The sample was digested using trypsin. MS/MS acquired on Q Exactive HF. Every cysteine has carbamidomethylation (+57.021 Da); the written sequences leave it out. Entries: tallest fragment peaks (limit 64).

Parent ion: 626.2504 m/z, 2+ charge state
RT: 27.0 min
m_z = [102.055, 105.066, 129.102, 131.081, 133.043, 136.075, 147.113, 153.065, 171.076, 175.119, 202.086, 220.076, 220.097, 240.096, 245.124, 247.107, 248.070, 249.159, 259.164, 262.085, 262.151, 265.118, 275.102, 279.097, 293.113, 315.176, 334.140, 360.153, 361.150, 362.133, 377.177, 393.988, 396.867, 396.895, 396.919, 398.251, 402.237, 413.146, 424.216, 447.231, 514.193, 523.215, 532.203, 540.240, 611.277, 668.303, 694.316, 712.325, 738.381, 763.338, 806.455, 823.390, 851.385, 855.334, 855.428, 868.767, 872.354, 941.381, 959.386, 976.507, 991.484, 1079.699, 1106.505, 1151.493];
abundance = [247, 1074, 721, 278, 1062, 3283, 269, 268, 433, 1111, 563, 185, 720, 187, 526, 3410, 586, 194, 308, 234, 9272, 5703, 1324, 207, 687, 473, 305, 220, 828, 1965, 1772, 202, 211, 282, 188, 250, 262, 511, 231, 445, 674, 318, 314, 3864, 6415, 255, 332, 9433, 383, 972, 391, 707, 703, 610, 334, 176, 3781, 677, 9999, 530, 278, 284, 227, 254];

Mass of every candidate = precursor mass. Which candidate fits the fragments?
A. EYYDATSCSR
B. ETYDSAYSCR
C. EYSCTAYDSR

EYSCTAYDSR, choice C. Matches (b and y ions) = 4 for A, 1 for B and 9 for C.

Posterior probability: 0.99
Ions assigned: {"a1": 102.055, "C(cam) immonium": 133.043, "Y immonium": 136.075, "y1": 175.119, "int SC-CO": 220.076, "y2-NH3": 245.124, "int SC": 248.070, "int CT": 262.085, "y2": 262.151, "a2": 265.118, "b2-H2O": 275.102, "int YD": 279.097, "b2": 293.113, "y3-NH3": 360.153, "b3-H2O": 362.133, "y3": 377.177, "y4-NH3": 523.215, "y4": 540.240, "y5": 611.277, "y6-H2O": 694.316, "y6": 712.325, "y7-NH3": 855.334, "y7": 872.354, "y8-H2O": 941.381, "y8": 959.386}